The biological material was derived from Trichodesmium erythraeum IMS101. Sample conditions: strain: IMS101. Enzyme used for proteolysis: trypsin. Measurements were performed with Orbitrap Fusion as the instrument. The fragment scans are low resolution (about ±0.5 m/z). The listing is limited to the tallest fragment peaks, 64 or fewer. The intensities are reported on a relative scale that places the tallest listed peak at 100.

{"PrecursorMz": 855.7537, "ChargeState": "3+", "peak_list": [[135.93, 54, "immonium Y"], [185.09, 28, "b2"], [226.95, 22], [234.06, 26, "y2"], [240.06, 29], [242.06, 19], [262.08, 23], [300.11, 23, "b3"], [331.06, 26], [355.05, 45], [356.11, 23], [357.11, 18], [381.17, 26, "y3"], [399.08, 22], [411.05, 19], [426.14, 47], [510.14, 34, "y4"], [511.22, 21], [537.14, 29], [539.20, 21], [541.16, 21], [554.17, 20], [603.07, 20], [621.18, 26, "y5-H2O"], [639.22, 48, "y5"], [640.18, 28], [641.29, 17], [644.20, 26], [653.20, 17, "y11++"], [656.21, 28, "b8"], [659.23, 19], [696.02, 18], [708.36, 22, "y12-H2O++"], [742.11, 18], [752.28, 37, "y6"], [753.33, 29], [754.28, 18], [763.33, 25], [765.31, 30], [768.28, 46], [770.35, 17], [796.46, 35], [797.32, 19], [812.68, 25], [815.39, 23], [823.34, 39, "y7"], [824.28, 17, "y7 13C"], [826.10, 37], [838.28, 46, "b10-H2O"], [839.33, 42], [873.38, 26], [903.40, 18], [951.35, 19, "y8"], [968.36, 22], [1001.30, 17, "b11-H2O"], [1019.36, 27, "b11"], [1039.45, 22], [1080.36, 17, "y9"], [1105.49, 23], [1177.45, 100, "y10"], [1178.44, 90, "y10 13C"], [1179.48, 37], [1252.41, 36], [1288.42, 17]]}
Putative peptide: IADAGGGNLSYIQQPEQAIEEFSK (0.99)
Molecular formula: C112H173N29O40 | Mass error: -0.1 ppm | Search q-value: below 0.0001 | Protein match: von Willebrand factor, type A (Tery_1244, Q116I2) | Protein's organism: Trichodesmium erythraeum | Residues the ladder does not order: I1-A2, A4-N8, L9-Y11, I12-Q13, S23-K24